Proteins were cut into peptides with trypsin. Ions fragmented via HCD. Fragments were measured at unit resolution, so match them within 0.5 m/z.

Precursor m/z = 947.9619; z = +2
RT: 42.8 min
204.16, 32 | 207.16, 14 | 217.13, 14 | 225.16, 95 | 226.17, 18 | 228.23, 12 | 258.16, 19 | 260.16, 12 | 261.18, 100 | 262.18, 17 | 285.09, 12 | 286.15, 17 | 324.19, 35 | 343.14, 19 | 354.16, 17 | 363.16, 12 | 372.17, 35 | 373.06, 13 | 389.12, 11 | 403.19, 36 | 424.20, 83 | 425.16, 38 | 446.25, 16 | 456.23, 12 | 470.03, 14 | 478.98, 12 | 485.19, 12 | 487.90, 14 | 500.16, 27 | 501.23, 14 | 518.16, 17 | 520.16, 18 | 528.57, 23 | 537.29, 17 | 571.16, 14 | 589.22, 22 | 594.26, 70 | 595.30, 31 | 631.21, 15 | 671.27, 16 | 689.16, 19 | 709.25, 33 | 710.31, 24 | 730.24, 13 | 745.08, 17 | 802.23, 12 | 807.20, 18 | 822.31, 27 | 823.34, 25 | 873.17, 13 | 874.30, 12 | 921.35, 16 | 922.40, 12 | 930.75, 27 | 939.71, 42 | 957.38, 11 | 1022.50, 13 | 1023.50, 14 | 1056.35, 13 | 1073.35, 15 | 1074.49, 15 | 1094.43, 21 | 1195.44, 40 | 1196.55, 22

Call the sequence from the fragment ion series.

A precursor at m/z 947.9619 with charge 2+ means a neutral mass of 1893.909 Da.

y ions, from the C-terminus, starting at water plus a proton (19.018):
y2 204.16: +185.14 = tentatively A + N, or G + K/Q, order unknown
y3 261.18: +57.02 = G
y4 424.20: +163.02 = Y
y5 537.29: +113.09 = L/I
y6 594.26: +56.97 = G
y7 709.25: +114.99 = D
y8 822.31: +113.06 = L/I
y9 921.35: +99.04 = V
y10 1022.50: +101.15 = T
Last y -> MH+ (whole peptide): 872.42 = residues left unassigned

b ladder as read from the N-terminus, with a proton (1.007) as the base:
b2 225.16: +224.15 = tentatively H + S, order unknown
b3 372.17: +147.01 = F
b4 500.16: +127.99 = K/Q
b5 631.21: +131.05 = M
b? 1073.35: +442.14 = residues left unassigned

Joining the ladders at b 631.21 and y 1022.50: 242.21 = tentatively E + L/I, or K/Q + N, order unknown

What the steps support is [gap 224.15]F(K/Q)M[gap 242.21]TVLDGLYG[gap 185.14]; they leave the rest open. Leu and Ile weigh the same, so both are written L.

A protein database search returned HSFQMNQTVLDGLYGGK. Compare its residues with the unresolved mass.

224.15 Da is HS, whose residues add up to 224.091.
242.21 Da is NQ, whose residues add up to 242.102.
185.14 Da is GK, whose residues add up to 185.116.
Calculated mass 1893.904 Da; observed 1893.909 Da.

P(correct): 0.99
Identified fragments: y2 (204.16), b2-H2O (207.16), b2 (225.16), y3 (261.18), b3-H2O (354.16), b3 (372.17), b3+i (373.06), y4 (424.20), b4 (500.16), y5 (537.29), y6 (594.26), y6+i (595.30), b5 (631.21), y7 (709.25), y8 (822.31), y9 (921.35), y9+i (922.40), b8-NH3 (957.38), y10 (1022.50), b9-NH3 (1056.35), b9 (1073.35)